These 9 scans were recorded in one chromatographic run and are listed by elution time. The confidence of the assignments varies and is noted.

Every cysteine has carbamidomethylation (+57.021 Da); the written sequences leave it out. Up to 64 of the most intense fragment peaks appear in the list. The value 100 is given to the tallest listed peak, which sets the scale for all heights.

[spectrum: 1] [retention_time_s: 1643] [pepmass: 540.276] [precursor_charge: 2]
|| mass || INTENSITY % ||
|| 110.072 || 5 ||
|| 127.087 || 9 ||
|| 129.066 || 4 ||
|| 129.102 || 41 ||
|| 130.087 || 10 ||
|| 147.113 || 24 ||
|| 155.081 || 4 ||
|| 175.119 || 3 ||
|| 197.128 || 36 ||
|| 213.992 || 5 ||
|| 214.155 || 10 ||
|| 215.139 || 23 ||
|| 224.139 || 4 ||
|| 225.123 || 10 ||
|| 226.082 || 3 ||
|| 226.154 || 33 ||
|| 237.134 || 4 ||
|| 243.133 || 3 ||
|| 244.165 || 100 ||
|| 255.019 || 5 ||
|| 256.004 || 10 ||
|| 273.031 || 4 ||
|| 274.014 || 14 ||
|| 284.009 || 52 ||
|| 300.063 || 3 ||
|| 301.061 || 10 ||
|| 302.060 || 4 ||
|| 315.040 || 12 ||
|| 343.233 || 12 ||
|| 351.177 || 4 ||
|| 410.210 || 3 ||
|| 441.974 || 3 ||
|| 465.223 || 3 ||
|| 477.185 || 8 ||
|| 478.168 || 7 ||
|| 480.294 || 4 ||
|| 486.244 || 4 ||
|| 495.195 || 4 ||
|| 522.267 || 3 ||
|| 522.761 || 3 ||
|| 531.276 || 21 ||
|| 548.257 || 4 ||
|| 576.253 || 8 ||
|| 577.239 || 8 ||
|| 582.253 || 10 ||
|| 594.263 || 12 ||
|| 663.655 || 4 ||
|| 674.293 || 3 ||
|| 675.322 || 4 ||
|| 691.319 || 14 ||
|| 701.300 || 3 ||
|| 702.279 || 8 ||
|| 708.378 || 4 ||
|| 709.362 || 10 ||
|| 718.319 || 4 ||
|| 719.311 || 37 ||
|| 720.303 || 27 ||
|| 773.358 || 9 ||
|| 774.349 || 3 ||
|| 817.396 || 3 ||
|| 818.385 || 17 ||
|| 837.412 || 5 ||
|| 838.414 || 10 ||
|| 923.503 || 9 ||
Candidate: QLENN(deam)HVPK, 50%; or Q(deam)LENNHVPK, 30%; or QLEN(deam)NHVPK, 15%
Source protein: Oxidoreductase NAD-binding domain-containing protein 1 (OXNAD1, Q96HP4)
Marked peaks under the best match:
imm(H)	110.072
y(1)-H2O	129.102
y(1)-NH3	130.087
y(1)	147.113
int VP	197.128
a(2)	214.155
int LE-CO	215.139
b(2)-H2O	224.139
b(2)-NH3	225.123
y(2)-H2O	226.154
int HV	237.134
int LE	243.133
y(2)	244.165
y(3)	343.233
y(4)	480.294
precursor-H2O^2+	531.276
b(5)-H2O	582.253
y(6)	709.362
b(6)-H2O	719.311
b(7)-H2O	818.385

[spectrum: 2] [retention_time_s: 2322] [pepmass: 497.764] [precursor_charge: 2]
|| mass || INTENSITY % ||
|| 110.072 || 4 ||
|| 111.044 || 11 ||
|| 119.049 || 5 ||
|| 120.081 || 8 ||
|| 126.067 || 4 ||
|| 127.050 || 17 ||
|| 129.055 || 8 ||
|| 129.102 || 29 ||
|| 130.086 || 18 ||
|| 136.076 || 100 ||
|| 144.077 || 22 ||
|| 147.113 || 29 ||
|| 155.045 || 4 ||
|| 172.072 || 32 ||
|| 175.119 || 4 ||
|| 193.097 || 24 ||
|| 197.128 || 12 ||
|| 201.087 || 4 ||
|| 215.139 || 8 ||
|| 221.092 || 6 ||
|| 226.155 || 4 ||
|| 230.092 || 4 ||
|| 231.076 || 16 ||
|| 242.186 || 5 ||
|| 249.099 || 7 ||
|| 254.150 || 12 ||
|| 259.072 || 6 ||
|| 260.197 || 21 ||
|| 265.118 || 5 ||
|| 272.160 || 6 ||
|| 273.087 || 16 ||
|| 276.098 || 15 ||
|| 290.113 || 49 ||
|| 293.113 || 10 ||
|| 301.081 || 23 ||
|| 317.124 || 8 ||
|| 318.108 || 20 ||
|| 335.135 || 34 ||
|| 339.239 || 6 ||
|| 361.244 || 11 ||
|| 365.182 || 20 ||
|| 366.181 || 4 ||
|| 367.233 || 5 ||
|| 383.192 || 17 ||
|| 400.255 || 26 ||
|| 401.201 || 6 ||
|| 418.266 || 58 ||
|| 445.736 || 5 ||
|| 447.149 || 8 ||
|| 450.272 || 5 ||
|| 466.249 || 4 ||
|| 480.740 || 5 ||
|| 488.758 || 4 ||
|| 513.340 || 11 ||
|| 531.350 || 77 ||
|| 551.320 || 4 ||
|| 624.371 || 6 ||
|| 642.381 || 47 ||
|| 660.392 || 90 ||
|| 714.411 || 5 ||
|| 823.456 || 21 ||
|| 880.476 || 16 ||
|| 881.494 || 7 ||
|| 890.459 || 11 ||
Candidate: NGYEIGTIK, 99%
Mods: none | Elemental formula: C44H71N11O15 | Source protein: Oxidoreductase NAD-binding domain-containing protein 1 (OXNAD1, Q96HP4)
Marked peaks:
y(1)-H2O	129.102
y(1)-NH3	130.086
imm(Y)	136.076
a(2)	144.077
y(1)	147.113
b(2)-NH3	155.045
b(2)	172.072
int GY-CO	193.097
int TI-H2O	197.128
int TI	215.139
int GY	221.092
y(2)-H2O	242.186
int IGT-H2O	254.150
y(2)	260.197
int YE-CO	265.118
int IGT	272.160
int YE	293.113
b(3)-H2O	317.124
b(3)-NH3	318.108
b(3)	335.135
y(3)	361.244
y(4)-H2O	400.255
int EIGT	401.201
y(4)	418.266
b(4)-NH3	447.149
precursor-H2O^2+	488.758
y(5)-H2O	513.340
y(5)	531.350
y(6)-H2O	642.381
y(6)	660.392
y(7)	823.456
y(8)	880.476

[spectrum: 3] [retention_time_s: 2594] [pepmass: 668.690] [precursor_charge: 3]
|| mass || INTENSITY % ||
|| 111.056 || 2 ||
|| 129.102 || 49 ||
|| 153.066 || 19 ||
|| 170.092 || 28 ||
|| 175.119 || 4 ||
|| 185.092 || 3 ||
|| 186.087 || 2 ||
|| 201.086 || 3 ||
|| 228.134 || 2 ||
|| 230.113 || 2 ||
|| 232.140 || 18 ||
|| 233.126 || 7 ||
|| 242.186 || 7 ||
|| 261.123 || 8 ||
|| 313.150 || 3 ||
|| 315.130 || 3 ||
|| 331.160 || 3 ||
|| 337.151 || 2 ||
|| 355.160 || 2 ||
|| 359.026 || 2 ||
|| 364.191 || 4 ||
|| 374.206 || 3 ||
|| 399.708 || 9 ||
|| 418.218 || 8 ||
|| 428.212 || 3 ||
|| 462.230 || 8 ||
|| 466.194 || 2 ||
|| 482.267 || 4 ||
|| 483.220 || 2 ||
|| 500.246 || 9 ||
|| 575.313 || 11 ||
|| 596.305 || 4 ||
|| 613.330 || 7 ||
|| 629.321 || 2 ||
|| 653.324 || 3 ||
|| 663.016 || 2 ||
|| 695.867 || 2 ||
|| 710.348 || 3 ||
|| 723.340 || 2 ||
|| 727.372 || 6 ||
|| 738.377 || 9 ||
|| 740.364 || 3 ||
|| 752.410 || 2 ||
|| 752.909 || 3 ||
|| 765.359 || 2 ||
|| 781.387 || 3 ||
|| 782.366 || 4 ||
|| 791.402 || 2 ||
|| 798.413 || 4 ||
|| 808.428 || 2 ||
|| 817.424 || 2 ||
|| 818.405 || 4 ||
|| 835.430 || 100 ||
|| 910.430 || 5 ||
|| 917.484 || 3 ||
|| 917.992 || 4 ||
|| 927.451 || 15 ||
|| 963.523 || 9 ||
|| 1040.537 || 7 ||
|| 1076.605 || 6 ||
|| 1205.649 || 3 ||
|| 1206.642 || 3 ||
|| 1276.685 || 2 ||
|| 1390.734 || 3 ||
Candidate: (ac)-QTTQINAELKPYITEGR, 90%
Mods: acetylation on the N-terminus | Elemental formula: C87H142N24O30 | Source protein: Oxidoreductase NAD-binding domain-containing protein 1 (OXNAD1, Q96HP4)
Marked peaks:
y(1)	175.119
int NA	186.087
int AE	201.086
int IN	228.134
int TQ	230.113
y(2)	232.140
int PY-CO	233.126
int LK	242.186
int PY	261.123
int TTQ-H2O	313.150
int NAE	315.130
int TTQ	331.160
b(3)-H2O	355.160
int PYI	374.206
y(7)^2+	418.218
int INAE	428.212
y(4)	462.230
y(8)^2+	482.267
b(4)-H2O	483.220
y(5)	575.313
b(5)-H2O	596.305
y(12)^2+	695.867
b(6)-H2O	710.348
y(6)	738.377
y(13)^2+	752.410
y(13)^2+ isotope	752.909
b(7)-H2O	781.387
b(7)-NH3	782.366
y(7)-H2O	817.424
y(7)-NH3	818.405
y(7)	835.430
b(8)-H2O	910.430
y(16)^2+	917.484
y(16)^2+ isotope	917.992
y(8)	963.523
y(9)	1076.605
y(10)	1205.649
y(10) isotope	1206.642
y(11)	1276.685
y(12)	1390.734

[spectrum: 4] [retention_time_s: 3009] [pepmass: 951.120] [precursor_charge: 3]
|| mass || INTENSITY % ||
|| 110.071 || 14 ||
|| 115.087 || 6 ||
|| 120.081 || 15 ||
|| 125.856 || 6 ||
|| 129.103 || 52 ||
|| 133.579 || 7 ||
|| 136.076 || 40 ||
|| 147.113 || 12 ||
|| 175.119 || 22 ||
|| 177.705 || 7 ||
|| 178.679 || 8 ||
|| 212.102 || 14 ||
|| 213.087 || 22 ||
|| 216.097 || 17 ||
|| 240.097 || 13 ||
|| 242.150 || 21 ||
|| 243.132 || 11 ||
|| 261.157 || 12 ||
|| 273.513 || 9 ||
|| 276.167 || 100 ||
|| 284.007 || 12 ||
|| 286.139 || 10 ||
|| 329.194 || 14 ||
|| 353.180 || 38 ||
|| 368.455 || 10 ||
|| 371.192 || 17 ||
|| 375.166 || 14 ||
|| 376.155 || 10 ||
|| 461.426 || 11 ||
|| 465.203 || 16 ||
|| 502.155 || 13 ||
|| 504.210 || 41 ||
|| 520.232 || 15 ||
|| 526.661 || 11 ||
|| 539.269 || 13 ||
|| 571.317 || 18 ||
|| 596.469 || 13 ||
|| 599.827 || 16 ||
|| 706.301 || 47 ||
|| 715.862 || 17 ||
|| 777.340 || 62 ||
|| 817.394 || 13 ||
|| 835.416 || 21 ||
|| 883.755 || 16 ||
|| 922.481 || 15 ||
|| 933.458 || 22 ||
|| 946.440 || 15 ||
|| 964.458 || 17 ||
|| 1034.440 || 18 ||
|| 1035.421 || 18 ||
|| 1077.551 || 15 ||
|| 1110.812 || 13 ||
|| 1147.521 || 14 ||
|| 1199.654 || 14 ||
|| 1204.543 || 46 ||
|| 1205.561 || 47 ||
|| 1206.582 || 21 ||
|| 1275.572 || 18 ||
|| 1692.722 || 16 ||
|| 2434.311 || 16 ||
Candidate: EQVHQGGVELQQLEAGLQEAGEEDTR picked at isotope +1, 65%; or EQVHQGGVELQ(deam)QLEAGLQEAGEEDTR, 20%; or another sequence or form, 15%
Source protein: Kinetochore protein Spc24 (SPC24, Q8NBT2)
Marked peaks under the best match:
imm(H)	110.071
y(1)	175.119
b(2)-H2O	240.097
int AGL	242.150
y(2)	276.167
int GVE	286.139
int ELQ-H2O	353.180
int ELQ	371.192
y(4)	520.232
b(10)^2+	539.269
y(6)	706.301
y(7)	777.340
b(8)-H2O	817.394
b(8)	835.416
b(9)-H2O	946.440
b(9)	964.458
y(9)	1034.440
y(10)	1147.521
y(11)	1204.543
y(12)	1275.572

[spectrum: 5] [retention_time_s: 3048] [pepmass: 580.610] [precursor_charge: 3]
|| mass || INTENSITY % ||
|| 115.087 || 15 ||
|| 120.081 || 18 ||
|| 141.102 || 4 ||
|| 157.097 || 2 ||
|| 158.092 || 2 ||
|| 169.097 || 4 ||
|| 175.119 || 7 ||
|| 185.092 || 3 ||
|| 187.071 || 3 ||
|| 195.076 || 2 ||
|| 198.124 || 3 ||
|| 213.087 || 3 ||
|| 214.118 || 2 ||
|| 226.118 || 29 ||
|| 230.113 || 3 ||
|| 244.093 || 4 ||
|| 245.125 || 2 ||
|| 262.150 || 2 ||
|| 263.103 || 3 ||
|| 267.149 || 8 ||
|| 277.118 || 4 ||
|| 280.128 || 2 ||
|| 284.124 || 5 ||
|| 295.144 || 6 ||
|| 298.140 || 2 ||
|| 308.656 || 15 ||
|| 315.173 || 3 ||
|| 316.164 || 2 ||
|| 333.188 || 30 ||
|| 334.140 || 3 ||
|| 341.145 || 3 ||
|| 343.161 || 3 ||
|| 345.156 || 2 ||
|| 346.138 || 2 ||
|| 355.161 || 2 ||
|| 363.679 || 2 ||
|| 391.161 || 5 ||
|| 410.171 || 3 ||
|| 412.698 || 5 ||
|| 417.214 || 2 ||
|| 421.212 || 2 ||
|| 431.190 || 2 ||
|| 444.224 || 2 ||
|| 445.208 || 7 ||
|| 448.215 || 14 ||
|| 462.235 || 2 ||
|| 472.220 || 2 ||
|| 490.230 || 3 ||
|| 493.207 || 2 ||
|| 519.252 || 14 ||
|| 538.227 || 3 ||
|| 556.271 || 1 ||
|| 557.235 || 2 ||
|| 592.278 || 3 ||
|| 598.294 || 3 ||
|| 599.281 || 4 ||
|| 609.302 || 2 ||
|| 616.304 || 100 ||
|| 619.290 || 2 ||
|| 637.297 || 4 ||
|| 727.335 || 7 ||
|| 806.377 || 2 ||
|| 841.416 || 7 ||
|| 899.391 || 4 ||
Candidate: VGGEFFFDPQPADASR, 90%
Mods: none | Elemental formula: C79H110N20O25 | Source protein: Oxidoreductase NAD-binding domain-containing protein 1 (OXNAD1, Q96HP4)
Marked peaks:
imm(F)	120.081
int PA-CO	141.102
b(2)	157.097
y(1)-NH3	158.092
int PA	169.097
y(1)	175.119
int DP-CO	185.092
int GE	187.071
int PQ-CO	198.124
int DP	213.087
b(3)	214.118
int PQ	226.118
int GGE	244.093
y(2)-NH3	245.125
y(2)	262.150
int FD	263.103
int FF-CO	267.149
int EF	277.118
int PAD	284.124
int FF	295.144
y(6)^2+	308.656
y(3)-NH3	316.164
y(3)	333.188
int GEF	334.140
int DPQ	341.145
b(4)	343.161
int PADA	355.161
y(7)-H2O^2+	363.679
int GGEF	391.161
int FFD	410.171
y(8)-NH3^2+	412.698
y(8)^2+	421.212
y(4)-NH3	431.190
y(4)	448.215
a(5)	462.235
b(5)-H2O	472.220
b(5)	490.230
y(5)	519.252
int FFFD	557.235
y(6)-H2O	598.294
y(6)-NH3	599.281
a(6)	609.302
y(6)	616.304
b(6)-H2O	619.290
b(6)	637.297
y(7)-NH3	727.335
y(8)	841.416
b(8)	899.391

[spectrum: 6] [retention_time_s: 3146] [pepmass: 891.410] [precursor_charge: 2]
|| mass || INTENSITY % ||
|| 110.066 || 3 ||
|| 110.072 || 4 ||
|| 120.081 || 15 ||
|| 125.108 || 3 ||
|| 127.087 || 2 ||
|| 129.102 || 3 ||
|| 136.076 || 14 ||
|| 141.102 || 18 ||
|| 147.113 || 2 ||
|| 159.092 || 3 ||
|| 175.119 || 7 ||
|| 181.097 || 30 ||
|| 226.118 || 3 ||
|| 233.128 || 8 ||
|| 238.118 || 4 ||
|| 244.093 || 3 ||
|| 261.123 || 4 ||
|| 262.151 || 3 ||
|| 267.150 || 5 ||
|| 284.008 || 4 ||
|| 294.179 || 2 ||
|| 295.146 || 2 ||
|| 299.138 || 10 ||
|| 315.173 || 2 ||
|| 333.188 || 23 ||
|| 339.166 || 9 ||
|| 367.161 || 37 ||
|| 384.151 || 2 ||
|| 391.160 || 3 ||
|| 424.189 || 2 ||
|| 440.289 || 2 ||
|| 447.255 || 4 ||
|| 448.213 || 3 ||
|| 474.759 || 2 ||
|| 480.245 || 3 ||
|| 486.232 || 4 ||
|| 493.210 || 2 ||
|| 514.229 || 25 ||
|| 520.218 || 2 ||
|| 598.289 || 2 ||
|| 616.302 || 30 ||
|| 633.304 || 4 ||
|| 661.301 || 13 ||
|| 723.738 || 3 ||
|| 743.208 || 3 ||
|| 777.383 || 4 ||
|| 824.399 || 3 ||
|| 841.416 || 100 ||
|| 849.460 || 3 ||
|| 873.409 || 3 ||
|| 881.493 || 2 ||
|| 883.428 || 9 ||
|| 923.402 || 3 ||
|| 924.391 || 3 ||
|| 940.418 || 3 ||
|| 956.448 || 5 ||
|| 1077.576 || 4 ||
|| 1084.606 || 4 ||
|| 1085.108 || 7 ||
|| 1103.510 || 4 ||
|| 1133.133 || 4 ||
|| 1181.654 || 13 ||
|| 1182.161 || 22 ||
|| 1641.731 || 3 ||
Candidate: (ac)-VGGEFFFDPQPADASR, 99%
Mods: acetylation on the N-terminus | Elemental formula: C81H112N20O26 | Source protein: Oxidoreductase NAD-binding domain-containing protein 1 (OXNAD1, Q96HP4)
Marked peaks:
imm(F)	120.081
y(1)	175.119
b(2)-H2O	181.097
int PQ	226.118
b(3)-H2O	238.118
int GGE	244.093
y(2)	262.151
int FF-CO	267.150
int FF	295.146
y(3)-H2O	315.173
y(3)	333.188
b(4)-H2O	367.161
int GGEF	391.160
int EFF	424.189
y(4)	448.213
b(5)-H2O	514.229
y(6)-H2O	598.289
y(6)	616.302
b(6)-H2O	661.301
y(8)	841.416
b(8)-H2O	923.402
y(9)	956.448
y(10)	1103.510

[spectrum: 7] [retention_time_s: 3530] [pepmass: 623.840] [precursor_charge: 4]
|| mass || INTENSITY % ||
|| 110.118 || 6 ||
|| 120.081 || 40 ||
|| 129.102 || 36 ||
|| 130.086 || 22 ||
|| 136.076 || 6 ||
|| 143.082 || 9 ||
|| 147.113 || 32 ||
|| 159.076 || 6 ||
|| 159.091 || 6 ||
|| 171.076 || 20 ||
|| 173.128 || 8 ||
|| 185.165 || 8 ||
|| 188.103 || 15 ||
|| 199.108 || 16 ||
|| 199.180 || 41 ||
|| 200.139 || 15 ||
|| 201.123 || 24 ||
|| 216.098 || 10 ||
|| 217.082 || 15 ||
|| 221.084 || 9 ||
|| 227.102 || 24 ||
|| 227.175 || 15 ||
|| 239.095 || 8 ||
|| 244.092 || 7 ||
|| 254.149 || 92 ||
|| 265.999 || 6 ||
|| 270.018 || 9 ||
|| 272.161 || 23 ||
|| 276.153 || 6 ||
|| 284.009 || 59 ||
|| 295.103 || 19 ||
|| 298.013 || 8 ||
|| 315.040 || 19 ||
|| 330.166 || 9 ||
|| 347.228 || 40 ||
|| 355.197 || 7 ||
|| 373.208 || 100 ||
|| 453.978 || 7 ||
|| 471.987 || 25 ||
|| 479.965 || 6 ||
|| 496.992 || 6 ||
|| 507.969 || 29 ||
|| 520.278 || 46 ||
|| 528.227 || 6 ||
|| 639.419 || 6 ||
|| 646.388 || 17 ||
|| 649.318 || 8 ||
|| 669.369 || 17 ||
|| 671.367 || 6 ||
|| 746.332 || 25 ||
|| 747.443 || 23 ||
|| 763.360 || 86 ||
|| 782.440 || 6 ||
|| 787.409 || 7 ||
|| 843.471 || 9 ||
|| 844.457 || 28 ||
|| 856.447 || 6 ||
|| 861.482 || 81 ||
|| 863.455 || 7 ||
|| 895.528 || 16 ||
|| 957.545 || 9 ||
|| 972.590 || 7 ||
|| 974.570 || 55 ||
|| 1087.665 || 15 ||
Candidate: N(deam)TSELLFKKNILDLVNEFPEK, 55%; or NTSELLFKKNILDLVNEFPEK picked at isotope +1, 20%; or NTSELLFKKN(deam)ILDLVNEFPEK, 15%
Source protein: Oxidoreductase NAD-binding domain-containing protein 1 (OXNAD1, Q96HP4)
Marked peaks under the best match:
imm(F)	120.081
y(1)-H2O	129.102
y(1)-NH3	130.086
y(1)	147.113
b(2)	217.082
y(2)	276.153
int SEL	330.166
y(3)-H2O	355.197
y(3)	373.208
y(4)	520.278
b(5)-H2O	528.227
y(5)	649.318
y(6)-NH3	746.332
y(6)	763.360

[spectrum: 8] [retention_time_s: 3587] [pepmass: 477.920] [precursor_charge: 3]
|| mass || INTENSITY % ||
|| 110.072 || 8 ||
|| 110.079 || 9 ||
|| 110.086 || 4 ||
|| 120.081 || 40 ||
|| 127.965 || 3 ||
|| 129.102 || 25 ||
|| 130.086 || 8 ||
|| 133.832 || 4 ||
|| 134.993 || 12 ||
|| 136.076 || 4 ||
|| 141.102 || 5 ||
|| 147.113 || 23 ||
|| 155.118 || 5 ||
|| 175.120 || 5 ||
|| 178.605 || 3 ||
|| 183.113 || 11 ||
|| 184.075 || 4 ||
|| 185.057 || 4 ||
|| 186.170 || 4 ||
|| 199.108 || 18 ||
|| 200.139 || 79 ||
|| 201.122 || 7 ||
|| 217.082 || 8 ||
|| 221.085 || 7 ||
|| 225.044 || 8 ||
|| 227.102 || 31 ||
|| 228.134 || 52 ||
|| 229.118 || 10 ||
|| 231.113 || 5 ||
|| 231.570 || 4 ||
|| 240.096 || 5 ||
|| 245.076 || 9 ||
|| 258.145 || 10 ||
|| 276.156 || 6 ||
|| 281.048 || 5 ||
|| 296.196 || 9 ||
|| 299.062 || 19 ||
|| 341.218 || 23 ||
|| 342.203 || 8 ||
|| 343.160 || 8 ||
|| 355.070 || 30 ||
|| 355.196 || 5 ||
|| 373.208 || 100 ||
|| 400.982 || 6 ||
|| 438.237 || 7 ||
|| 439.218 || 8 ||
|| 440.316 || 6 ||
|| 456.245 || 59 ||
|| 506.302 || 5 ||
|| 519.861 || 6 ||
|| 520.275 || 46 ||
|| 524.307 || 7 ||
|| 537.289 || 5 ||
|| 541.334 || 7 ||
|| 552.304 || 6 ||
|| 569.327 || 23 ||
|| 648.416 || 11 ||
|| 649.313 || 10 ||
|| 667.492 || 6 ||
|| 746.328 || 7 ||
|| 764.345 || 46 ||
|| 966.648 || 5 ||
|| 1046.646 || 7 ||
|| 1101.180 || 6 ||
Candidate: NILDLVN(deam)EFPEK, 90%
Mods: deamidation on N7 | Elemental formula: C65H102N14O22 | Source protein: Oxidoreductase NAD-binding domain-containing protein 1 (OXNAD1, Q96HP4)
Marked peaks:
imm(F)	120.081
y(1)-H2O	129.102
y(1)-NH3	130.086
y(1)	147.113
int PE-CO	199.108
a(2)	200.139
int LD-CO	201.122
int N(deam)E-CO	217.082
int PE	227.102
b(2)	228.134
int LD	229.118
int N(deam)E	245.076
y(2)-H2O	258.145
y(2)	276.156
b(3)	341.218
int ILD	342.203
y(3)-H2O	355.196
y(3)	373.208
b(4)-H2O	438.237
b(4)-NH3	439.218
b(4)	456.245
y(4)	520.275
a(5)	541.334
b(5)-NH3	552.304
b(5)	569.327
y(5)	649.313
y(6)-H2O	746.328
y(6)	764.345

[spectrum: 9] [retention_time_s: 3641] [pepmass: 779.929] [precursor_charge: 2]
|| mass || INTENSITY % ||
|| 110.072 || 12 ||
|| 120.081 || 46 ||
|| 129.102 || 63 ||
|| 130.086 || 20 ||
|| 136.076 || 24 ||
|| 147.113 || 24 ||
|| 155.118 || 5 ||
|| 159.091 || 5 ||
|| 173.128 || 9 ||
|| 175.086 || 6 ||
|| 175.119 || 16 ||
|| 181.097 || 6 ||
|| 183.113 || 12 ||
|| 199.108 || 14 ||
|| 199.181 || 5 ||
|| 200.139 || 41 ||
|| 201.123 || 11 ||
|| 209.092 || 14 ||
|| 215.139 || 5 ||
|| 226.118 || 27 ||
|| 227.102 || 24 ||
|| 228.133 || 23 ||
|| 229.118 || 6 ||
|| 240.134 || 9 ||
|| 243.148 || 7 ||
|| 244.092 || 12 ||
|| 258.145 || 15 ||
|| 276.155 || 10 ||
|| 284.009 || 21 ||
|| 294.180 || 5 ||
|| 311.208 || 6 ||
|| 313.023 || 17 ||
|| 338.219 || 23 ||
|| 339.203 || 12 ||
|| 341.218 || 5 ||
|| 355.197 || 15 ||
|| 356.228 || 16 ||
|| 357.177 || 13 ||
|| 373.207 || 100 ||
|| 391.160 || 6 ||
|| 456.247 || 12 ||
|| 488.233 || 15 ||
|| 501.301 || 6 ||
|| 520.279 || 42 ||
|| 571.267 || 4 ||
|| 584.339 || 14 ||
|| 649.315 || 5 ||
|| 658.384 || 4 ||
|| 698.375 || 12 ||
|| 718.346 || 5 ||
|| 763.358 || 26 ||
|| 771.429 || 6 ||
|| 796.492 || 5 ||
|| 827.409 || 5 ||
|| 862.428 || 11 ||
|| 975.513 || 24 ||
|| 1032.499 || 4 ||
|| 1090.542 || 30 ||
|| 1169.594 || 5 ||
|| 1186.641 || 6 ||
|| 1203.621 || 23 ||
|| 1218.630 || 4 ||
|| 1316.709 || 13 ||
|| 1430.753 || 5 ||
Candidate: KNILDLVNEFPEK, 99%
Mods: none | Elemental formula: C71H115N17O22 | Source protein: Oxidoreductase NAD-binding domain-containing protein 1 (OXNAD1, Q96HP4)
Marked peaks:
imm(F)	120.081
y(1)-H2O	129.102
y(1)-NH3	130.086
y(1)	147.113
int PE-CO	199.108
int NI-CO	200.139
int LD-CO	201.123
int PE-H2O	209.092
b(2)-NH3	226.118
int PE	227.102
int NI	228.133
int LD	229.118
b(2)	243.148
int NE	244.092
y(2)-H2O	258.145
y(2)	276.155
b(3)-H2O	338.219
b(3)-NH3	339.203
int NIL	341.218
y(3)-H2O	355.197
b(3)	356.228
y(3)	373.207
int NEF	391.160
int NILD	456.247
y(4)	520.279
b(5)	584.339
y(5)	649.315
y(6)	763.358
b(7)	796.492
y(7)	862.428
y(8)	975.513
y(9)	1090.542
b(10)	1186.641
y(10)	1203.621
y(11)	1316.709
y(12)	1430.753

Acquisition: The biological material was derived from Homo sapiens. Digest: trypsin. Fragmentation | HCD.